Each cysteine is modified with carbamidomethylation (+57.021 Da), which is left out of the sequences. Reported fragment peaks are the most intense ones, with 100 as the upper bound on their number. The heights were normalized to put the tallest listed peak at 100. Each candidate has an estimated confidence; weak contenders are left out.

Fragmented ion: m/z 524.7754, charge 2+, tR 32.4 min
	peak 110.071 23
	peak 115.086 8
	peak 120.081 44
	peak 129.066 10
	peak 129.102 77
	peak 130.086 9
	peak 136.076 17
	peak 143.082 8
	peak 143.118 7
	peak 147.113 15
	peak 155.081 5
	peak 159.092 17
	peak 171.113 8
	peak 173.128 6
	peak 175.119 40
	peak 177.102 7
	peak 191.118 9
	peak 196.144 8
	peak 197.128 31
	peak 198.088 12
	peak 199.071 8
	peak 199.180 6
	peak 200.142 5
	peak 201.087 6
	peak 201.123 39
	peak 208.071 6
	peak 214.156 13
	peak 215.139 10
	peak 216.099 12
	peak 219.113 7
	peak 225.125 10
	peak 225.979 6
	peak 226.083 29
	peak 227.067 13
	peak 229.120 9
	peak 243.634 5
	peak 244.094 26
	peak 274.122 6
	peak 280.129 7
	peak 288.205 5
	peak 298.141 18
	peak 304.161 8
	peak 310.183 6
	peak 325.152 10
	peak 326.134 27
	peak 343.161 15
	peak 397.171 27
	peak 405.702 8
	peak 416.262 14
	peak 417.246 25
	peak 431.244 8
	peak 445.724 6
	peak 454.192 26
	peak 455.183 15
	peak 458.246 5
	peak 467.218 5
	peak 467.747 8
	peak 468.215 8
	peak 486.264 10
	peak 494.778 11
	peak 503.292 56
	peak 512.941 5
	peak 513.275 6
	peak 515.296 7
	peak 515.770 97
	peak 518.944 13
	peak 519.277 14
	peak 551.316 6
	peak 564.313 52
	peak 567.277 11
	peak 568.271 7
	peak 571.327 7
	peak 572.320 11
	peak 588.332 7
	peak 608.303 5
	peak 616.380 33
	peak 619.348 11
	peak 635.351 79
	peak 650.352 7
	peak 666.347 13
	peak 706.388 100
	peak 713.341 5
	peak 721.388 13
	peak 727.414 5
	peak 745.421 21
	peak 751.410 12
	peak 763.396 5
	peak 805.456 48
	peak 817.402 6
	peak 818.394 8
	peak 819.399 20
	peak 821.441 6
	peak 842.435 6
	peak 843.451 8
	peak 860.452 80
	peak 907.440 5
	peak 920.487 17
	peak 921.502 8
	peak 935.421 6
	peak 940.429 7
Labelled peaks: 175.119 (y1 +R); 304.161 (y2 +E); 417.246 (y3 +I); 564.313 (y4 +F); 635.351 (y5 +A); 706.388 (y6 +A); 805.456 (y7 +V); 920.487 (y8 +D); 244.094 (b2 +QD); 343.161 (b3 +V); 226.083 (b2-H2O); 227.067 (b2-NH3); 325.152 (b3-H2O); 326.134 (b3-NH3); 397.171 (b4-NH3); 216.099 (a2); 515.770 (parent-H2O 2+); 115.086 (int(AA-CO)); 143.082 (int(AA)); 143.118 (int(VA-CO)); 171.113 (int(VA)); 191.118 (int(AF-CO)); 219.113 (int(AF)); 120.081 (immonium F)
Proposed peptides:
1. QDVAAFIER | very strong
Modified residues: none; Calculated mass: 1047.5349 Da; Precursor error: +1.3 ppm; Explained intensity: 43%; Bonds covered: 8 of 8

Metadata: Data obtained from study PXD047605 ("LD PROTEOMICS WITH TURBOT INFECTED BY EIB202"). Sample organism: Scophthalmus maximus. Digestion of the proteins employed trypsin. MS instrument: Q Exactive HF | fragmentation: HCD.